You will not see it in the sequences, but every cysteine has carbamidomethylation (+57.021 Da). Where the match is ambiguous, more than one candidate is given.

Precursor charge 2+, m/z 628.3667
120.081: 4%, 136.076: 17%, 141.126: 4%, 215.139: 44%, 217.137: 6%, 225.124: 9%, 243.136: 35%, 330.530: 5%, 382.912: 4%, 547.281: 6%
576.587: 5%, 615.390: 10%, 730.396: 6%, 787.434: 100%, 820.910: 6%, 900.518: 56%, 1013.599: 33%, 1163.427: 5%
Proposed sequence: EIIIGDVVLER
Estimated probability: 99%
Modified residues: none | Molecular formula: C56H98N14O18 | Calculated mass: 1254.7184 Da | Error: +0.4 ppm | Matched intensity: 82% | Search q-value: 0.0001 | From protein: Midasin (LOC113494871, A0A7E5VLK3) | Taxon: Trichoplusia ni
Fragment ions: 215.14 [a2], 225.12 [b2-H2O], 243.14 [b2], 615.39 [y5], 730.40 [y6], 787.43 [y7], 900.52 [y8], 1013.60 [y9]

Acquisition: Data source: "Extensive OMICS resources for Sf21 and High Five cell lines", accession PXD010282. The study's record names Spodoptera frugiperda and Trichoplusia ni. Sample details: strain: High Five; material: cells; extract: tryptic peptides, high pH reversed-phase prefractionated; method: MaxQuant Andromeda peak list, HCD FTMS. Proteins were digested with trypsin. Fragment m/z values are singly charged equivalents where a charge could be assigned, and as recorded otherwise.